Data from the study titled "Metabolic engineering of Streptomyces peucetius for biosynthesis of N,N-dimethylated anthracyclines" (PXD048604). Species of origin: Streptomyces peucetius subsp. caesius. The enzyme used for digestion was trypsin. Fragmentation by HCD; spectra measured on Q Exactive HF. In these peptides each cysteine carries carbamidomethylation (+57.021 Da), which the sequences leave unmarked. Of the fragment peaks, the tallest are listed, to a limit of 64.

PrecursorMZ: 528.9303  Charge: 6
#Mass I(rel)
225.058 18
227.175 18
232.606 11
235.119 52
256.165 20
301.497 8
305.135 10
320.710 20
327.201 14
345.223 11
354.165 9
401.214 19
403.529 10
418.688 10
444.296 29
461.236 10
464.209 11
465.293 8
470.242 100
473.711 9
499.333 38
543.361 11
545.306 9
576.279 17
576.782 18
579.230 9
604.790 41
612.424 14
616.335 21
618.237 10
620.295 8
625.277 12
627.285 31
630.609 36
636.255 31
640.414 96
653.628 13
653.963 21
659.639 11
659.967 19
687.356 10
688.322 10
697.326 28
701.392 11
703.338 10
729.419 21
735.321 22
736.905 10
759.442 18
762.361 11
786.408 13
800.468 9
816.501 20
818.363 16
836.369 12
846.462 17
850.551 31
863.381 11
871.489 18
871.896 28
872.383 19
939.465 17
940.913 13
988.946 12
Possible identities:
- WGQHSGVTLLLPHGYEGQGPDHSSARPER [fairly confident]
Chemical formula: C138H206N44O43
Monoisotopic mass: 3167.5285 Da
Intensity explained: 36%
Protein: Multifunctional oxoglutarate decarboxylase/oxoglutarate dehydrogenase thiamine pyrophosphate-binding subunit/dihydrolipoyllysine-residue succinyltransferase subunit (OGH68_24680, A0ABY6IBF5)
Residues: 1030-1058
Organism: Streptomyces peucetius
Precursor neutral mass: 3167.538 Da
Stretches of unproven order: W1-L11, G14-E16, G17-Q18, P20-D21, H22-R26, P27-R29
Marked peaks: 401.214 y3, 939.465 y8, 470.242 y8++, 576.279 y10++, 604.790 y11++, 403.529 y11+++, 697.326 y13++, 871.896 y16++, 627.285 y17+++, 988.946 y18++, 659.639 y18+++, 461.236 y8-H2O++, 688.322 y13-H2O++, 863.381 y16-NH3++, 579.230 b5-NH3, 636.255 b6-NH3, 735.321 b7-NH3, 836.369 b8-NH3, 418.688 b8-NH3++, 576.782 y10++ M+1